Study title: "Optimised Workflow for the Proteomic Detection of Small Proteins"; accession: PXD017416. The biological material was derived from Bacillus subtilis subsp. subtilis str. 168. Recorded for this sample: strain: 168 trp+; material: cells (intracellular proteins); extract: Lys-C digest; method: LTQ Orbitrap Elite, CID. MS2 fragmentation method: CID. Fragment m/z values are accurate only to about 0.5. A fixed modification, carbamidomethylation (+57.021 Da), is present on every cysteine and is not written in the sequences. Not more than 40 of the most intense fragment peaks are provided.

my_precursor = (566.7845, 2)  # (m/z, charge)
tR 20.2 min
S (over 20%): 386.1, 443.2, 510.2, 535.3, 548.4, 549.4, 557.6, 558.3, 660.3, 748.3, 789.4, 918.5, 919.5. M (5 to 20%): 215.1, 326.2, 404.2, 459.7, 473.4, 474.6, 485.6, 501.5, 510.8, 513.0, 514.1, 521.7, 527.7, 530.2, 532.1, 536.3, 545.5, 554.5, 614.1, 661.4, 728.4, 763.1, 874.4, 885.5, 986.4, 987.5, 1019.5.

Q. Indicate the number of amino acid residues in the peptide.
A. It contains 9 residues.

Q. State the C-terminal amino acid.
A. K (lysine).

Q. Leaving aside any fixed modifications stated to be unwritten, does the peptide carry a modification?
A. None.

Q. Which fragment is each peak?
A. {"404.2": "y3 +WAK", "660.3": "y5 +QQ", "789.4": "y6 +E", "918.5": "y7 +E", "459.7": "y7 2+", "1019.5": "y8 +T", "510.2": "y8 2+", "215.1": "b2 +LT", "986.4": "b8", "326.2": "b3-H2O", "386.1": "y3-H2O or y6-H2O 2+", "557.6": "prec-H2O 2+", "661.4": "y5 isotope", "919.5": "y7 isotope"}

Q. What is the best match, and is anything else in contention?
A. LTEEQQWAK
How sure: firm
Other possibilities: none